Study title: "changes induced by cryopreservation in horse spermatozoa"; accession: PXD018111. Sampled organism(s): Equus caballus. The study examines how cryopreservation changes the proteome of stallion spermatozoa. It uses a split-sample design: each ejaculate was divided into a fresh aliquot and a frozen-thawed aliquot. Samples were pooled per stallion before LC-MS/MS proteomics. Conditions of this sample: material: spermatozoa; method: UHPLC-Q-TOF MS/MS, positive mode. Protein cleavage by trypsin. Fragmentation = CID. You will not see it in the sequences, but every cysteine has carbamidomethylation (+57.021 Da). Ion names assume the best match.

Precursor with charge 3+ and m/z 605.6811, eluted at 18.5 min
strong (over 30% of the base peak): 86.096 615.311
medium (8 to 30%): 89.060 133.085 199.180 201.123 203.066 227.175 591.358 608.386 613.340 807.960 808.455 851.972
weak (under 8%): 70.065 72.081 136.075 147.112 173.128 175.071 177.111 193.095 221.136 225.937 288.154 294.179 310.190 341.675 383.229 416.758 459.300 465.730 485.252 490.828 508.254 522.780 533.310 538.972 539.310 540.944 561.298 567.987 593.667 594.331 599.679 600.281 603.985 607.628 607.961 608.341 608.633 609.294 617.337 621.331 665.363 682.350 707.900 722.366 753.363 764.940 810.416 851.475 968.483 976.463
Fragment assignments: 72.081 V immonium, 86.096 L/I immonium, 147.112 y1, 173.128 a2, 201.123 b2, 288.154 b3, 383.229 b4-H2O, 459.300 y4, 538.972 y14^3, 539.310 y14^3 13C, 567.987 y15^3, 599.679 precursor-H2O^3, 707.900 y12^2, 807.960 y14^2, 808.455 y14^2 13C, 851.475 y15^2, 851.972 y15^2 13C
Shortlist: {"LSSIEELKEIDVGVRK": "highly likely"}
Monoisotopic mass: 1814.0149 Da
Precursor mass error: +3.6 ppm
Explained intensity: 29%
Cleavages seen: 6 of 15
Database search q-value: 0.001
Protein's organism: Equus caballus
Precursor neutral mass: 1814.021 Da
Order taken from the database: E5-V12, G13-R15